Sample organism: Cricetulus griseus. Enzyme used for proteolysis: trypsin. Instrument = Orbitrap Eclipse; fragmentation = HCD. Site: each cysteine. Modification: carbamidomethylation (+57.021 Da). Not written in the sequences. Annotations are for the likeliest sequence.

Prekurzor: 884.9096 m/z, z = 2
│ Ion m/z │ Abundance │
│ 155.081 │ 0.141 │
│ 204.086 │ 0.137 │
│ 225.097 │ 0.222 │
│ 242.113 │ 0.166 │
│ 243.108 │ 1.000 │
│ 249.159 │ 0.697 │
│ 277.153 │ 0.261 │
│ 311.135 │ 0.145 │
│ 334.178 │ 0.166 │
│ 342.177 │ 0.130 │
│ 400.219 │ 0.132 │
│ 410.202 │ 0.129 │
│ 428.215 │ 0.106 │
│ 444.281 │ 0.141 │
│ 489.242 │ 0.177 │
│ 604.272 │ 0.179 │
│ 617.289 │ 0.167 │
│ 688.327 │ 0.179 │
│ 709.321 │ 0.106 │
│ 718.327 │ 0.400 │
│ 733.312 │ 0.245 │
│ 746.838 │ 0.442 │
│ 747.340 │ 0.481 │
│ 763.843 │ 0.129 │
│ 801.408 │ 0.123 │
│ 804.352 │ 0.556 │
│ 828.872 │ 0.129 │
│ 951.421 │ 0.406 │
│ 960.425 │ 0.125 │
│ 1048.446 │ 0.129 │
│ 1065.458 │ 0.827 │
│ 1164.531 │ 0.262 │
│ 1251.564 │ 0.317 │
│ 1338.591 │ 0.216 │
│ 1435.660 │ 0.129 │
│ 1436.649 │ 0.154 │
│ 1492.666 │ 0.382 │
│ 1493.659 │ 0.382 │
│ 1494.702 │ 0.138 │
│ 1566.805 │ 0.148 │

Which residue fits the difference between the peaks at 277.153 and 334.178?
Observed difference: 57.025. Matching residue: glycine (G). Residue mass: 57.021.

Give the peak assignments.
{"y2": 243.108, "y3": 342.177, "y4": 489.242, "y5": 604.272, "y6": 733.312, "y7": 804.352, "y8": 951.421, "y9": 1065.458, "y10": 1164.531, "y11": 1251.564, "y12": 1338.591, "y13": 1435.660, "y13^2": 718.327, "y14": 1492.666, "y14^2": 746.838, "b2": 277.153, "b3": 334.178, "y2-H2O": 225.097, "y13-H2O^2": 709.321, "a2": 249.159, "internal-GP": 155.081, "internal-GPS": 242.113, "y14^2+i": 747.340, "y14+i": 1493.659}

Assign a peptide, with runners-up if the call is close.
LYGPSSVNFAEDFVHS
Estimated confidence: 99%

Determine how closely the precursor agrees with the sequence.
The calculated m/z comes out at 884.9125, for an error of -3.3 ppm.

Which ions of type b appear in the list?
b2 and b3.

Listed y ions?
y2, y3, y4, y5, y6, y7, y8, y9, y10, y11, y12, y13 and y14.